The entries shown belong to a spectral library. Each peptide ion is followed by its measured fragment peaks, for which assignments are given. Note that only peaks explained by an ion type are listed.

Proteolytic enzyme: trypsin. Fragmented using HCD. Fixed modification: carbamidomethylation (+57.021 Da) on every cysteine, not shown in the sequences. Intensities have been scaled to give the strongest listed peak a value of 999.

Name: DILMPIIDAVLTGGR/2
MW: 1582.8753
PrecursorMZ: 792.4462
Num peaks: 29
143.117 55 internal AV-CO
158.092 66 y1-NH3+
171.112 52 internal AV
175.119 189 y1+
183.149 261 internal PI-CO
185.164 85 internal VL-CO
187.071 51 internal DA
187.144 71 internal LT-CO
199.180 52 internal IL-CO
201.123 722 a2+
211.144 170 internal PI
213.159 46 internal VL
215.139 89 internal LT
216.097 43 internal TGG
227.175 41 internal IL
229.118 999 b2+
300.153 41 internal IDA
342.202 264 b3+
390.206 71 y4+
399.221 47 internal IDAV
439.253 66 internal PIID
503.293 49 y5+
510.290 77 internal PIIDA
673.398 220 y7+
788.425 108 y8+
901.506 169 y9+
1014.596 54 y10+
1111.644 560 y11+
1242.685 57 y12+
How sure: 0.99

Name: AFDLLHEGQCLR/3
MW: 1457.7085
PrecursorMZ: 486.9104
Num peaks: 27
101.071 40 Q immonium
102.055 57 E immonium
110.072 432 H immonium
112.087 23 R-NH3 immonium
120.081 999 F immonium
158.093 24 y1-NH3+
175.119 131 y1+
191.118 262 a2+
199.181 73 internal LL-CO
201.123 203 internal DL-CO
219.112 33 b2+
223.156 37 internal LH-CO
227.175 34 internal LL
229.118 77 internal DL
235.109 22 internal FD-CO
239.114 39 internal HE-CO
249.098 24 internal HE-H2O
251.150 54 internal LH
263.102 50 internal FD
267.108 50 internal HE
288.204 25 y2+
380.194 21 internal LHE
450.211 124 y7++
633.313 157 y5+
762.357 188 y6+
899.417 125 y7+
1012.493 21 y8+
How sure: 0.99